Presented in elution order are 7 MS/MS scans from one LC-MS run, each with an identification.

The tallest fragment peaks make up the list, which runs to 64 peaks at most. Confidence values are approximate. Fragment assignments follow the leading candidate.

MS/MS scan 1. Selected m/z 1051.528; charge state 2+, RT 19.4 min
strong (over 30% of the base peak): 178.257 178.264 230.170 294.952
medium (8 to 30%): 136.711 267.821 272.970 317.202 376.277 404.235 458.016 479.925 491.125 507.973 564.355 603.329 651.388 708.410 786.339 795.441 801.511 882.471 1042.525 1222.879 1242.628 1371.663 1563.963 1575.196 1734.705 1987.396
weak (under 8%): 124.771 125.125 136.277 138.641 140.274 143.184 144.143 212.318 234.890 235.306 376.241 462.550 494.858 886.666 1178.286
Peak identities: tag ion (230.170), b4+ (603.329), b1+ (317.202), y1+ (376.277), y3+ (564.355), y4+ (651.388), b2+ (404.235), y7+ (882.471), y6+ (795.441), y5+ (708.410), a2+ (376.241)
Peptide: [TMT6plex]-SSAQQENSSASSGSSTK[TMT6plex] picked at isotope +1 [almost certain, 99%]
Calculated mass: 2100.0337 Da | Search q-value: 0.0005 | Measured neutral mass: 2101.041 Da (M+1 peak)

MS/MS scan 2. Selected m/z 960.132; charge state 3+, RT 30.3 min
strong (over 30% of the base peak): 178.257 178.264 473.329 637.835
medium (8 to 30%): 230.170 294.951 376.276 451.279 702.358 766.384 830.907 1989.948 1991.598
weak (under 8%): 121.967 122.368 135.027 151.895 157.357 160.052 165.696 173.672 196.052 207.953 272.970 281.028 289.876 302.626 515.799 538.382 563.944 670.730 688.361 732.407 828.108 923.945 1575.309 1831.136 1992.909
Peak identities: y2+ (473.329), b7++ (637.835), tag ion (230.170), b4++ (451.279), b10++ (830.907), b9++ (766.384), b8++ (702.358), y1+ (376.276), y5+ (732.407), b12++ (923.945), b5++ (515.799)
Peptide: [TMT6plex]-QK[TMT6plex]AN[Deamidated]EEDEQEEGGDGASGDPK[TMT6plex] [highly likely, 90%] or [TMT6plex]-Q[Deamidated]K[TMT6plex]ANEEDEQEEGGDGASGDPK[TMT6plex] [less likely, 10%]
Same sequence; the site is what is uncertain.
Calculated mass: 2877.3721 Da | Measured neutral mass: 2877.374 Da

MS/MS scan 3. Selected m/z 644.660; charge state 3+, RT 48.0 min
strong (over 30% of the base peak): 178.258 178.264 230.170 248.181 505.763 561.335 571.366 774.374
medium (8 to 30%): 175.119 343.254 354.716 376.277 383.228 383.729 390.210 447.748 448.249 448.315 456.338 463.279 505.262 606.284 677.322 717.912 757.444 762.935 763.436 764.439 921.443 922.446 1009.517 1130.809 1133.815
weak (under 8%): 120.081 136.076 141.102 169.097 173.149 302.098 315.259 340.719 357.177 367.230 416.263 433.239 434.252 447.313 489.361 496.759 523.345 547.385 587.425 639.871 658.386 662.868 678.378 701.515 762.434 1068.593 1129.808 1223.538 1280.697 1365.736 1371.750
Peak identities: tag ion (230.170), b3+ (571.366), b7++ iso1 (505.763), y7+ (774.374), b4++ (354.716), b7++ (505.262), y1+ (175.119), b5++ iso1 (383.729), b5++ (383.228), y3+ (390.210), y6+ (677.322), y5+ (606.284), b6++ iso1 (448.249), y8+ iso1 (922.446), b1+ (343.254), b2+ (456.338), y8+ (921.443), b6++ (447.748), b7+ (1009.517), a1+ (315.259), immonium F (120.081), int GED (302.098)
Peptide: [TMT6plex]-ILDHGEDFPASETNR picked at isotope +2 [almost certain, 99%]
Calculated mass: 1928.9431 Da | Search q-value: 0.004 | Organism: Cricetulus griseus | Measured neutral mass: 1930.958 Da (M+2 peak)

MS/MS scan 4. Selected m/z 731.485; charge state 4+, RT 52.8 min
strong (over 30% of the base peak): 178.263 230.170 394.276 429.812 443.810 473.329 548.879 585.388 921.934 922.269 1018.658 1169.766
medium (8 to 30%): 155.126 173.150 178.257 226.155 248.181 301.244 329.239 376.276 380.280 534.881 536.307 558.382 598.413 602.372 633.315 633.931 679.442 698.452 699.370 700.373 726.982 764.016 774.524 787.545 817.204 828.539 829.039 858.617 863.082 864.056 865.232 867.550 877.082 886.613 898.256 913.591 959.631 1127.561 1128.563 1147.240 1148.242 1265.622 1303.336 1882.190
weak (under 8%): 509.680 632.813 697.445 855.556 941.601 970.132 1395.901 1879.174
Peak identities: tag ion (230.170), b4++ (443.810), y2+ (473.329), y12++ (1018.658), y6+ (1169.766), b3++ (394.276), y6++ (585.388), b6++ (548.879), b4+ (886.613), y9++ (864.056), b7++ (598.413), y10++ (913.591), y1+ (376.276), y12+++ (679.442), y7++ (764.016), b10++ (877.082), b1+ (329.239), b3+ (787.545), y15+++ (865.232), b9++ (698.452), b14+++ (817.204), y3+ (602.372), a1+ (301.244), b8++ (633.931), parent-NH3++++ (726.982), y4+ (959.631), y8++ iso1 (829.039), int PLVAEK[TMT6plex] (867.550), a4+ (858.617), int TK[TMT6plex]V (558.382), y8++ (828.539), int EK[TMT6plex]PL (697.445), b9+ (1395.901), y7+++ (509.680), y11++ (970.132)
Peptide: [TMT6plex]-VTK[TMT6plex]VPLVAEK[TMT6plex]PLK[TMT6plex]EPK[TMT6plex] picked at isotope +1 [almost certain, 99%]
Calculated mass: 2920.9067 Da | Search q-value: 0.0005 | Organism: Cricetulus griseus | Measured neutral mass: 2921.911 Da (M+1 peak)

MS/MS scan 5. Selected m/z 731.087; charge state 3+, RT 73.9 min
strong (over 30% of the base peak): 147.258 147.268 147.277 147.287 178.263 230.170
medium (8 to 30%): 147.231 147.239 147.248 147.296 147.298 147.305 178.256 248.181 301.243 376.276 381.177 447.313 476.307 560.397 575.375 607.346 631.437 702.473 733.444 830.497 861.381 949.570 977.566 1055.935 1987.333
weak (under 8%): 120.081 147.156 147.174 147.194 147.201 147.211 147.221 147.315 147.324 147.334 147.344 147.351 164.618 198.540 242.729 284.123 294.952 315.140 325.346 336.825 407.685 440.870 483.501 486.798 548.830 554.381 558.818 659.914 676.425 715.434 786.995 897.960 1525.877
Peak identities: tag ion (230.170), b7+ (977.566), y2+ (447.313), a7+ (949.570), b5+ (733.444), y3+ (560.397), b2+ (476.307), y1+ (376.276), y10++ (607.346), b3+ (575.375), int PPEG (381.177), y5+ (702.473), a1+ (301.243), y4+ (631.437), b6+ (830.497), b4+ (676.425), y9++ (558.818), immonium F (120.081), b5-H2O+ (715.434), int PEG (284.123)
Peptide: [TMT6plex]-VFVTGPFPPEGMAALAK[TMT6plex] picked at isotope +1 [almost certain, 99%]
Calculated mass: 2189.2324 Da | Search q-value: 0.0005 | Organism: Cricetulus griseus | Measured neutral mass: 2190.239 Da (M+1 peak)

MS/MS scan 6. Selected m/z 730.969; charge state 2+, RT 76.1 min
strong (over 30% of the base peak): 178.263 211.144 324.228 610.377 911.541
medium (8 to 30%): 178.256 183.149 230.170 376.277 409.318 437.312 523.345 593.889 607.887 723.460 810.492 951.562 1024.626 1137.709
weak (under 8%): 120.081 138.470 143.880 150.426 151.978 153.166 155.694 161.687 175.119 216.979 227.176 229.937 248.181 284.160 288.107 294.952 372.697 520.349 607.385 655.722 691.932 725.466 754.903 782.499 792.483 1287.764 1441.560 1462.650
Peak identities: b2+ (211.144), b3+ (324.228), y6+ (911.541), y3+ (610.377), y5+ (810.492), y7+ (1024.626), a2+ (183.149), tag ion (230.170), y1+ (376.277), b4+ (437.312), y2+ (523.345), y4+ (723.460), y8+ (1137.709), a4+ (409.318), int LL (227.176), y5-H2O+ (792.483), immonium F (120.081)
Peptide: IPLLLTSLSFK[TMT6plex] [almost certain, 99%]
Calculated mass: 1459.9217 Da | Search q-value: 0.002 | Measured neutral mass: 1459.923 Da

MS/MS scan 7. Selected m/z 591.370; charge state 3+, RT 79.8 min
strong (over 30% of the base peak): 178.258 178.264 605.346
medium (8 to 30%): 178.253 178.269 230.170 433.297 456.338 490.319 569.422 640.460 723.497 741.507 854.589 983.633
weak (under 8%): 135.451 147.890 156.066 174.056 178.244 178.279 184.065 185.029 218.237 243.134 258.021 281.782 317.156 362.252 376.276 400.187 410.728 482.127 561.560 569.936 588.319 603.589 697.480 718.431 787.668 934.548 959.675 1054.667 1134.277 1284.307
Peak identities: y4+ (605.346), b5+ (741.507), b5-H2O+ (723.497), y3+ (490.319), b3+ (569.422), b4+ (640.460), y2+ (433.297), tag ion (230.170), b2+ (456.338), b7+ (983.633), b6+ (854.589), y5+ (718.431), b8+ (1054.667), y1+ (376.276), y4-NH3+ (588.319)
Peptide: [TMT6plex]-LLLATLEAIN[Deamidated]GGK[TMT6plex] [highly likely, 90%]
Calculated mass: 1771.0861 Da | Measured neutral mass: 1771.088 Da

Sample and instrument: Taxon: Cricetulus griseus. Conditions of this sample: tmt channels: CHO-K1-IgG cells, CHL-YN-IgG cells, lung tissue (triplicates); fraction: 23. The sample was digested using trypsin. Precursors were fragmented using HCD; instrument: Orbitrap Fusion Lumos.